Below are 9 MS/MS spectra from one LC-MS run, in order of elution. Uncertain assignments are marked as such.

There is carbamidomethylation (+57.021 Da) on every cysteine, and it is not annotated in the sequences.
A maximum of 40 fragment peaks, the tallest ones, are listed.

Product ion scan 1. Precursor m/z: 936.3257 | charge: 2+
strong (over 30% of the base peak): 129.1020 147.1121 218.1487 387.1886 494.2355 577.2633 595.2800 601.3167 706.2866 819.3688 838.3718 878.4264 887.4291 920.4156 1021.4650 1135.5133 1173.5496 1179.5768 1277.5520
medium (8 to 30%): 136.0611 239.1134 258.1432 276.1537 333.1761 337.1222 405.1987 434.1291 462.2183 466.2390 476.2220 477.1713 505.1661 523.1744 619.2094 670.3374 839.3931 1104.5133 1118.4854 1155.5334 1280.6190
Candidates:
  ES(ph)S(ph)DSANTTIEDEDAK	about even
  ESS(ph)DS(ph)ANTTIEDEDAK	less likely
  ES(ph)SDS(ph)ANTTIEDEDAK	less likely
Marked peaks for the first candidate: [(129.1020, "y1-H2O+"), (147.1121, "y1+"), (218.1487, "y2+"), (333.1761, "y3+"), (462.2183, "y4+"), (706.2866, "y6+"), (819.3688, "y7+"), (920.4156, "y8+"), (1021.4650, "y9+"), (1118.4854, "y10-NH3+"), (1135.5133, "y10+")]

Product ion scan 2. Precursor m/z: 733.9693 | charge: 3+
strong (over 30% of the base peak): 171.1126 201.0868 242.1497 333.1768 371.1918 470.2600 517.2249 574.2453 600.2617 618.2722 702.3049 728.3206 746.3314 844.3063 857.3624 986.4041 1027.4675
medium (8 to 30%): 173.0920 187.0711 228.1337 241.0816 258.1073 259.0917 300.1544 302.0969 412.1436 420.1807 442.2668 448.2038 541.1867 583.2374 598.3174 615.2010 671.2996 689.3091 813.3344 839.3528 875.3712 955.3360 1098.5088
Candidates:
  GLAEVQQDGEAEEGATS(ph)DGEK	almost certain
Marked peaks: [(171.1126, "b2+"), (173.0920, "internal AT"), (187.0711, "internal GE"), (201.0868, "internal AE"), (228.1337, "internal VQ"), (241.0816, "internal EE-H2O"), (242.1497, "b3+"), (258.1073, "internal GEA"), (259.0917, "internal EE"), (300.1544, "internal AEV"), (302.0969, "internal DGE"), (333.1768, "y3+"), (371.1918, "b4+"), (442.2668, "a5+"), (448.2038, "y4+"), (470.2600, "b5+"), (517.2249, "y5-H3PO4+"), (598.3174, "b6+"), (615.2010, "y5+"), (618.2722, "y6-H3PO4+"), (689.3091, "y7-H3PO4+"), (746.3314, "y8-H3PO4+"), (844.3063, "y8+"), (875.3712, "y9-H3PO4+"), (955.3360, "y9-H2O+"), (1027.4675, "b10+"), (1098.5088, "b11+")]

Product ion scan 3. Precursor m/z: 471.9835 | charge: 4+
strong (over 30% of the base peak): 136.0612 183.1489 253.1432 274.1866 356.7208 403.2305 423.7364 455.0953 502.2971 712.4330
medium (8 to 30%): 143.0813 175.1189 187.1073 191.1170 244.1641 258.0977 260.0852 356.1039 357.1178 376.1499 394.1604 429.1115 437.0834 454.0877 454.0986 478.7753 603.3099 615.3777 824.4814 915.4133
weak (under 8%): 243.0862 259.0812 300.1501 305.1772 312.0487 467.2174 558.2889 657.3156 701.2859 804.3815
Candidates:
  AAFSKDES(ph)KEPIVEVR	about even
  AAFS(ph)KDESKEPIVEVR	about even
Marked peaks for the first candidate: [(143.0813, "b2+"), (175.1189, "y1+"), (253.1432, "b5++"), (274.1866, "y2+"), (356.7208, "y6++"), (403.2305, "y3+"), (502.2971, "y4+"), (615.3777, "y5+"), (712.4330, "y6+")]

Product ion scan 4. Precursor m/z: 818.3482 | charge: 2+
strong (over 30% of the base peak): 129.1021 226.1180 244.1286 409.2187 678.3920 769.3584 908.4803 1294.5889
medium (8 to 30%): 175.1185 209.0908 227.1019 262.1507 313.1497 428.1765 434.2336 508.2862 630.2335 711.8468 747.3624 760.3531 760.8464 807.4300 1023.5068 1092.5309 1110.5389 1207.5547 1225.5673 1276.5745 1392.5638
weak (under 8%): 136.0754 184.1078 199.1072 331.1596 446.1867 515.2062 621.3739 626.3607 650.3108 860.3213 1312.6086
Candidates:
  DKSDS(ph)DTEGLVFSR	highly likely
  DKS(ph)DSDTEGLVFSR	less likely
Marked peaks for the first candidate: [(175.1185, "y1+"), (226.1180, "b2-H2O+"), (227.1019, "b2-NH3+"), (244.1286, "b2+"), (262.1507, "y2+"), (313.1497, "b3-H2O+"), (331.1596, "b3+"), (409.2187, "y3+"), (428.1765, "b4-H2O+"), (446.1867, "b4+"), (508.2862, "y4+"), (515.2062, "b5-H3PO4+"), (621.3739, "y5+"), (630.2335, "b6-H3PO4+"), (678.3920, "y6+"), (711.8468, "y13-H3PO4++"), (769.3584, "precursor-H3PO4++"), (807.4300, "y7+"), (860.3213, "b8-H3PO4+"), (908.4803, "y8+"), (1023.5068, "y9+"), (1092.5309, "y10-H3PO4+"), (1207.5547, "y11-H3PO4+"), (1276.5745, "b12-H3PO4+"), (1294.5889, "y12-H3PO4+"), (1392.5638, "y12+")]

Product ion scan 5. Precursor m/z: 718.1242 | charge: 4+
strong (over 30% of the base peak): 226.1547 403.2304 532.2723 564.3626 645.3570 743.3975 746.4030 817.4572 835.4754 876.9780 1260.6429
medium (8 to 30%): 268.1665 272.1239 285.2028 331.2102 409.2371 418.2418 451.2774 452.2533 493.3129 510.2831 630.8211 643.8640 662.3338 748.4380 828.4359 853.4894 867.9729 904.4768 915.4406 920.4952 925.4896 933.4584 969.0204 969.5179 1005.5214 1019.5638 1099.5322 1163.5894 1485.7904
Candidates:
  KRPS(ph)LPSSPSPGLPKPSATSATLELDR	almost certain
Marked peaks: [(226.1547, "internal PK"), (268.1665, "internal PGL"), (272.1239, "internal PSS"), (285.2028, "b2+"), (331.2102, "b6-H3PO4++"), (403.2304, "y3+"), (418.2418, "b8-H3PO4++"), (451.2774, "b4-H3PO4+"), (452.2533, "internal PSPGL"), (493.3129, "internal PGLPK"), (510.2831, "b10-H3PO4++"), (532.2723, "y4+"), (564.3626, "b5-H3PO4+"), (630.8211, "y12++"), (643.8640, "b13-H3PO4++"), (645.3570, "y5+"), (662.3338, "b5+"), (743.3975, "y14++"), (746.4030, "y6+"), (835.4754, "b8-H3PO4+"), (867.9729, "y17-H2O++"), (876.9780, "y17++"), (904.4768, "y8+"), (915.4406, "b8-H2O+"), (920.4952, "y18++"), (933.4584, "b8+"), (969.0204, "y19++"), (969.5179, "y19++ isotope"), (1005.5214, "y9+"), (1019.5638, "b10-H3PO4+"), (1099.5322, "b10-H2O+"), (1163.5894, "y11+"), (1260.6429, "y12+"), (1485.7904, "y14+")]

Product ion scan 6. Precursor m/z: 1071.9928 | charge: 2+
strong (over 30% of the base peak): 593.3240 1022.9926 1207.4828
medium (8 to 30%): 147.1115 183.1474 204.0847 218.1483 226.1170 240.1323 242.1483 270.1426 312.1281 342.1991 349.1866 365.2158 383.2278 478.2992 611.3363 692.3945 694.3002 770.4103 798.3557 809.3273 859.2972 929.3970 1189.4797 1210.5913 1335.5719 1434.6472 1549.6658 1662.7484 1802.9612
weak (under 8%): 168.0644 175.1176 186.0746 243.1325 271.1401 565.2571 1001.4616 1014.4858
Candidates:
  S(ph)SILLDVKPWDDETDMAK	about even
  SS(ph)ILLDVKPWDDETDMAK	less likely
Marked peaks for the first candidate: [(147.1115, "y1+"), (218.1483, "y2+"), (270.1426, "b3-H3PO4+"), (342.1991, "internal LLD"), (349.1866, "y3+"), (383.2278, "b4-H3PO4+"), (565.2571, "y5+"), (611.3363, "b6-H3PO4+"), (694.3002, "y6+"), (809.3273, "y7+"), (1022.9926, "precursor-H3PO4++"), (1189.4797, "y10-H2O+"), (1207.4828, "y10+"), (1335.5719, "y11+"), (1434.6472, "y12+"), (1549.6658, "y13+"), (1662.7484, "y14+")]

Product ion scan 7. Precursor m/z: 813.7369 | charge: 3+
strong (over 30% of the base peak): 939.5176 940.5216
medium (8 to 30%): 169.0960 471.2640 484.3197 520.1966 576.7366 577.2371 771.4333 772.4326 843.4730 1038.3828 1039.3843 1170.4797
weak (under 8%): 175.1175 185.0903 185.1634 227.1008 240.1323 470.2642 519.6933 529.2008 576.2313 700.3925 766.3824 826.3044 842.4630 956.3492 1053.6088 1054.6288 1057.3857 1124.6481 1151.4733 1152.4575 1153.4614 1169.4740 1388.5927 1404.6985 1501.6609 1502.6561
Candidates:
  RGSSGS(ph)VDETLFALPAASEPVIR	less likely
  RGSS(ph)GSVDETLFALPAASEPVIR	less likely
  RGS(ph)SGSVDETLFALPAASEPVIR	less likely
Marked peaks for the first candidate: [(169.0960, "internal PA"), (175.1175, "y1+"), (227.1008, "internal EP"), (240.1323, "internal PAA"), (470.2642, "y9++"), (484.3197, "y4+"), (519.6933, "b10-H2O++"), (576.2313, "b11-H2O++"), (700.3925, "y6+"), (771.4333, "y7+"), (826.3044, "b8+"), (842.4630, "y8+"), (939.5176, "y9+"), (1038.3828, "b10-H2O+"), (1151.4733, "b11-H2O+"), (1152.4575, "b11-NH3+"), (1153.4614, "b11-NH3+ isotope"), (1169.4740, "b11+")]

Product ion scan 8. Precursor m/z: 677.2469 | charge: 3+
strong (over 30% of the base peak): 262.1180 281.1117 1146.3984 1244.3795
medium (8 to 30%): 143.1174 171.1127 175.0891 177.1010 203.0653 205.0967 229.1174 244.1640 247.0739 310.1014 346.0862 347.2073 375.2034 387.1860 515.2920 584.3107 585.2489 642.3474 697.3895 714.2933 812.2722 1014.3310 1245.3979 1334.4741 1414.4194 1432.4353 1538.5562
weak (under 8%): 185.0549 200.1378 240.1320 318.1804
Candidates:
  KEES(ph)EESDDDMGFGLFD	almost certain
Marked peaks: [(143.1174, "internal GL-CO"), (171.1127, "internal GL"), (177.1010, "internal GF-CO"), (185.0549, "internal SD-H2O"), (203.0653, "internal SD"), (205.0967, "internal GF"), (240.1320, "b2-H2O+"), (247.0739, "internal DM"), (262.1180, "internal GFG"), (281.1117, "y2+"), (318.1804, "internal FGL"), (346.0862, "internal DDD"), (375.2034, "internal GFGL"), (387.1860, "b3+"), (585.2489, "b5-H3PO4+"), (714.2933, "b6-H3PO4+"), (812.2722, "b6+"), (1014.3310, "b8+"), (1146.3984, "b10-H3PO4+"), (1244.3795, "b10+"), (1334.4741, "b12-H3PO4+"), (1414.4194, "b12-H2O+"), (1432.4353, "b12+"), (1538.5562, "b14-H3PO4+")]

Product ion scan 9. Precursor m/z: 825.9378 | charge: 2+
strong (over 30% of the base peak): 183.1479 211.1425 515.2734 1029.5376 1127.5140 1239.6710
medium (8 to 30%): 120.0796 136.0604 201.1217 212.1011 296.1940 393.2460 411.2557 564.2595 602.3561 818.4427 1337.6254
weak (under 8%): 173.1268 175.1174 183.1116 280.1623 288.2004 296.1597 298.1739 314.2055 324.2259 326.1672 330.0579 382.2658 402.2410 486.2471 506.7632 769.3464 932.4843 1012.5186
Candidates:
  ISLPLPNFS(ph)SLNLR	highly likely
Marked peaks: [(120.0796, "imm. F"), (173.1268, "a2+"), (175.1174, "y1+"), (183.1116, "b2-H2O+"), (183.1479, "internal LP-CO"), (201.1217, "b2+"), (211.1425, "internal LP"), (212.1011, "internal PN"), (280.1623, "internal SLP-H2O"), (288.2004, "y2+"), (296.1940, "b3-H2O+"), (298.1739, "internal SLP"), (314.2055, "b3+"), (324.2259, "internal LPL"), (393.2460, "b4-H2O+"), (402.2410, "y3+"), (411.2557, "b4+"), (515.2734, "y9-H3PO4++"), (564.2595, "y9++"), (602.3561, "y5+"), (769.3464, "y6+"), (818.4427, "y7-H3PO4+"), (932.4843, "y8-H3PO4+"), (1029.5376, "y9-H3PO4+"), (1127.5140, "y9+"), (1239.6710, "y11-H3PO4+")]

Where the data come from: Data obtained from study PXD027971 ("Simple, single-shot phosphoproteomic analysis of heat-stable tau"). Species listed for the study: Macaca mulatta and Rattus norvegicus. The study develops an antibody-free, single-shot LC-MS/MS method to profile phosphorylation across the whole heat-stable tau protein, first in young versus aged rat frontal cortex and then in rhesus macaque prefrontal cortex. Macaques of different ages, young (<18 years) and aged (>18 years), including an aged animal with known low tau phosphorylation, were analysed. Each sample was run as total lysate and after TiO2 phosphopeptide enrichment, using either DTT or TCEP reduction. The sample: material: dorsolateral prefrontal cortex; time: 7 years of age; age group: young; extract: heat-stable fraction, TiO2 phosphopeptide enrichment. Proteins were cut into peptides with trypsin. Instrument: Q Exactive.